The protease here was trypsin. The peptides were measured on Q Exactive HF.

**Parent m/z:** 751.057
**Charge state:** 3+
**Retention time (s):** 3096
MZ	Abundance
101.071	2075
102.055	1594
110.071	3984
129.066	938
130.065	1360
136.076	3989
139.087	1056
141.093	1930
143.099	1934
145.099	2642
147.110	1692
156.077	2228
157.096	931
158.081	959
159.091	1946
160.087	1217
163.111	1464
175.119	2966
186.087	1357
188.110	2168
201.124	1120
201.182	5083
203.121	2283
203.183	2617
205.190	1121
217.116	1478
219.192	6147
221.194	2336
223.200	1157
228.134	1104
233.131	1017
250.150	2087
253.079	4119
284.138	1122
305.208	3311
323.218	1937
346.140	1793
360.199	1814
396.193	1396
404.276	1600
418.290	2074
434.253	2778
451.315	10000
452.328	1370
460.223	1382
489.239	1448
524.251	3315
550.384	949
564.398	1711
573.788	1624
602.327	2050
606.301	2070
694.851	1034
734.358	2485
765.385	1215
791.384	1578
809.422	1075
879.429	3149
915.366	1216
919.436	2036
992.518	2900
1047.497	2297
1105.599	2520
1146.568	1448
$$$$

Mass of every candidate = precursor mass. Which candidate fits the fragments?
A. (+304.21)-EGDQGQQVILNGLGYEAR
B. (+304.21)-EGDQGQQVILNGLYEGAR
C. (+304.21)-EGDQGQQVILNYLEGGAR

(C)

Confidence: near certain
Annotated peaks: imm. Q at 101.071; imm. E at 102.055; imm. Y at 136.076; y1+ at 175.119; internal-GGA at 186.087; y4+ at 360.199; b1+ at 434.253; y5+ at 489.239; y6+ at 602.327; b3+ at 606.301; b4+ at 734.358; y7+ at 765.385; b5+ at 791.384; y8+ at 879.429; b6+ at 919.436; y9+ at 992.518; b7+ at 1047.497; y10+ at 1105.599; b8+ at 1146.568